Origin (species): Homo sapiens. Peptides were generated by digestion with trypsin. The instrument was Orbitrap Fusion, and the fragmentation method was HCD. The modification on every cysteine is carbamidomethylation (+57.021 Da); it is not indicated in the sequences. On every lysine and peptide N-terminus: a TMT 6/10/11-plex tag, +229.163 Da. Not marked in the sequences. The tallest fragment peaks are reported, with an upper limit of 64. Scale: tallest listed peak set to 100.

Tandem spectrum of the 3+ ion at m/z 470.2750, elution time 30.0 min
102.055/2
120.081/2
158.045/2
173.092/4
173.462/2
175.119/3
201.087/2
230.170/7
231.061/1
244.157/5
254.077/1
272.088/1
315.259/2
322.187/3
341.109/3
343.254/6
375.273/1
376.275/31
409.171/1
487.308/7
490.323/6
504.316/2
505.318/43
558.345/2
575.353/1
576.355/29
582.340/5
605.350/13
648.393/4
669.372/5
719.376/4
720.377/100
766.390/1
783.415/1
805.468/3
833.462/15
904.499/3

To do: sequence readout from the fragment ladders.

Since the precursor at m/z 470.2750 has charge 3+, its neutral mass is 1407.803 Da.

y ions read from the C-terminal end; the starting point is water plus a proton (19.018):
y1 376.275: +357.257 = K(+229.16)
y2 505.318: +129.043 = E
y3 576.355: +71.037 = A
The last y ion falls 832.46 short of MH+, which corresponds to an unread stretch

Here is the b series, read from the N-terminus and starting from a proton (1.007):
b1 343.254: +342.247 = L/I with the terminal +229.16
b2 490.323: +147.069 = F
b3 605.350: +115.027 = D
b4 720.377: +115.027 = D
b5 833.462: +113.085 = L/I
b6 904.499: +71.037 = A
Interval from the last b ion to the full peptide (MH+ less H2O): 486.30 = a gap that may be E + K(+229.16) (this step gives no order)

The match is LFDDLAEK (calculated mass 1407.802 Da). These steps cannot tell L from I.

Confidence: very high
Ion assignments: 720.377 = b4, 505.318 = y2, 376.275 = y1, 576.355 = y3, 833.462 = b5, 605.350 = b3, 230.170 = cleaved tag, 487.308 = y2-H2O, 343.254 = b1, 490.323 = b2, 244.157 = y2-H2O²⁺, 173.092 = internal-AE-CO, 904.499 = b6, 805.468 = a5, 102.055 = imm E, 201.087 = internal-AE, 120.081 = imm F, 558.345 = y3-H2O, 315.259 = a1, 231.061 = internal-DD